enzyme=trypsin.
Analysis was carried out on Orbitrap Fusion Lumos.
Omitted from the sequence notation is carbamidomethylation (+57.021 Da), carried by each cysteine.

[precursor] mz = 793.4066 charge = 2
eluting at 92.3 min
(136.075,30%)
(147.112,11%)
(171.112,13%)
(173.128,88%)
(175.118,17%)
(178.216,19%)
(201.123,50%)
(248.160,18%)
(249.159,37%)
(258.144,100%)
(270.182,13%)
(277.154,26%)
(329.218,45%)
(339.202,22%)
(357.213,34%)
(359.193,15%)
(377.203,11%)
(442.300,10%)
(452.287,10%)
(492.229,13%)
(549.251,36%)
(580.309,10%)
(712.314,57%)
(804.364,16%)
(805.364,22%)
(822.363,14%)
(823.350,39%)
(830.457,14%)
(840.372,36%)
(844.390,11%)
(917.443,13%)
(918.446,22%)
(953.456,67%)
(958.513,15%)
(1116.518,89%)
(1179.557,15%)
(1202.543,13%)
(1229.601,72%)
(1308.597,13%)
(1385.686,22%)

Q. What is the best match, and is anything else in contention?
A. SLGVLYLQYGDETK - very high, 99%

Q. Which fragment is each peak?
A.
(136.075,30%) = immonium Y
(147.112,11%) = y1+
(171.112,13%) = int LG
(173.128,88%) = a2+
(175.118,17%) = unknown
(178.216,19%) = unknown
(201.123,50%) = b2+
(248.160,18%) = y2+
(249.159,37%) = int LY-CO
(258.144,100%) = b3+
(270.182,13%) = int LGV
(277.154,26%) = int LY
(329.218,45%) = a4+
(339.202,22%) = b4-H2O+
(357.213,34%) = b4+
(359.193,15%) = y3-H2O+
(377.203,11%) = y3+
(442.300,10%) = unknown
(452.287,10%) = b5-H2O+
(492.229,13%) = y4+
(549.251,36%) = y5+
(580.309,10%) = unknown
(712.314,57%) = y6+
(804.364,16%) = unknown
(805.364,22%) = unknown
(822.363,14%) = y7-H2O+
(823.350,39%) = y7-NH3+
(830.457,14%) = unknown
(840.372,36%) = y7+
(844.390,11%) = unknown
(917.443,13%) = unknown
(918.446,22%) = unknown
(953.456,67%) = y8+
(958.513,15%) = unknown
(1116.518,89%) = y9+
(1179.557,15%) = unknown
(1202.543,13%) = unknown
(1229.601,72%) = y10+
(1308.597,13%) = unknown
(1385.686,22%) = y12+

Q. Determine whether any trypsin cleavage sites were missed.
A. None present.

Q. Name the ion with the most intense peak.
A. That's b3+ at m/z 258.144, in other words the first 3 residues (SLG), charge 1+.

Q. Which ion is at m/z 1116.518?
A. The ion y9+ gives the peak at m/z 1116.518; it corresponds to the last 9 residues (YLQYGDETK), charge 1+.